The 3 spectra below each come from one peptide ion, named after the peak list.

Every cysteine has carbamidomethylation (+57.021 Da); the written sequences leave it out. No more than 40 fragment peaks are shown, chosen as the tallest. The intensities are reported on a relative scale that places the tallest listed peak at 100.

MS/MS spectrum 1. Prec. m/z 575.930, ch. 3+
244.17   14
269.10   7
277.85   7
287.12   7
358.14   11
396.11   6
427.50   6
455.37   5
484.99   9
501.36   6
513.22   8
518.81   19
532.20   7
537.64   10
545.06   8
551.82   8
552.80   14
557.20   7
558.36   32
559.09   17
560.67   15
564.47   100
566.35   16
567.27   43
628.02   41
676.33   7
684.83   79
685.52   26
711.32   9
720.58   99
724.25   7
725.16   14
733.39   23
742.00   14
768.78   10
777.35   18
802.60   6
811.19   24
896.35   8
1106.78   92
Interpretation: DGNANDGNDKGNPNVPK
Assignment confidence: 99%
Mods: none
Formula: C68H108N24O29
Explained intensity: 43%
Fragment ions:
720.58	y14 2+
684.83	y13 2+
628.02	y12 2+
518.81	y15 3+
777.35	y15 2+
244.17	y2
742.00	b15 2+
725.16	y7
358.14	b4
537.64	y16 3+
711.32	y14-H2O 2+
484.99	y9 2+
287.12	b3
277.85	y5 2+
269.10	b3-H2O
427.50	y8 2+
501.36	b10 2+

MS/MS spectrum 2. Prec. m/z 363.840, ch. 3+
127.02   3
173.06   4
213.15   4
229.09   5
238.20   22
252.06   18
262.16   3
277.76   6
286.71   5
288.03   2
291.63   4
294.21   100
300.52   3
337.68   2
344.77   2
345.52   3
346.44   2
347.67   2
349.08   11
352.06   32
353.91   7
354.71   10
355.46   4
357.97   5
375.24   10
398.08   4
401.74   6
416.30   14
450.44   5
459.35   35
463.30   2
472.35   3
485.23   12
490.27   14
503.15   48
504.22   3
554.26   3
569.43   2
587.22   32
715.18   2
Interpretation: KGDDSPDLDK
Assignment confidence: 90%
Mods: none
Formula: C44H72N12O20
Explained intensity: 60%
Fragment ions:
294.21	y5 2+
503.15	b5
587.22	y5
252.06	b5 2+
490.27	y4
416.30	b4
485.23	b5-H2O
349.08	b7-H2O 2+
375.24	y3
398.08	b4-H2O
262.16	y2
504.22	b5 isotope
337.68	y6 2+
715.18	b7

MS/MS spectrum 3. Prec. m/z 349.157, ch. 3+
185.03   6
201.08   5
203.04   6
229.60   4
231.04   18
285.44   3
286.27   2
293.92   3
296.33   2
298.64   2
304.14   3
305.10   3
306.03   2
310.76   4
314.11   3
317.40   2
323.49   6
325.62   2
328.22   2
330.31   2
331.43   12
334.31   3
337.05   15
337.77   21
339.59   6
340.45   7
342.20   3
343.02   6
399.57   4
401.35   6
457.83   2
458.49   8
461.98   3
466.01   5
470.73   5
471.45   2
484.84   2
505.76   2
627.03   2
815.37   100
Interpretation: DDDNKGPER
Assignment confidence: 99%
Mods: none
Formula: C40H64N14O19
Explained intensity: 48%
Fragment ions:
815.37	y7
231.04	b2
203.04	a2
201.08	y3 2+
229.60	y4 2+
314.11	b6-H2O 2+
304.14	y2

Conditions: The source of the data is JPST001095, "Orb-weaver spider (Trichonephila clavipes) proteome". The material is from Trichonephila clavipes. Proteins were subjected to digestion with trypsin. The mass spectrometer was LTQ Orbitrap. Expect fragment mass errors of up to 0.5 m/z.